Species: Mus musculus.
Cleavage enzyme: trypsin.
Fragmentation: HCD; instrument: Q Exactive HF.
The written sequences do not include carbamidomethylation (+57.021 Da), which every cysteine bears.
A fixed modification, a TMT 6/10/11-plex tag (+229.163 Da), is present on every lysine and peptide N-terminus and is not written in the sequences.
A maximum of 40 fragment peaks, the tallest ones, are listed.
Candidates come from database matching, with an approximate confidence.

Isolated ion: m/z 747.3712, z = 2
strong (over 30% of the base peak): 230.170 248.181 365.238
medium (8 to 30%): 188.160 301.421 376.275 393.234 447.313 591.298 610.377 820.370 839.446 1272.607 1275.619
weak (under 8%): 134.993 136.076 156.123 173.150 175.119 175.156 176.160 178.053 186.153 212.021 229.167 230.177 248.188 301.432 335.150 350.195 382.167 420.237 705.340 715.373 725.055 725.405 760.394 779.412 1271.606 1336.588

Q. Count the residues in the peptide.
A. It contains 8 residues.

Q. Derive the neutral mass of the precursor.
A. A neutral mass of 1492.728 Da follows from (m/z − 1.00728) × 2.

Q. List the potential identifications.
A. YM(ox)DNDYAK
Reliability: secure

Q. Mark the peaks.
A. 136.076: immonium Y, 230.170: tag ion, 365.238: a(1), 376.275: y(1), 393.234: b(1), 447.313: y(2), 591.298: b(3)-CH4SO, 610.377: y(3), 705.340: b(4)-CH4SO, 715.373: p-CH4SO²⁺, 725.405: y(4), 820.370: b(5)-CH4SO, 839.446: y(5)

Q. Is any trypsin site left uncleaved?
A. There are none.

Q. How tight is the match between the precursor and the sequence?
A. The calculated m/z equals 747.3710; accordingly, the error equals +0.3 ppm.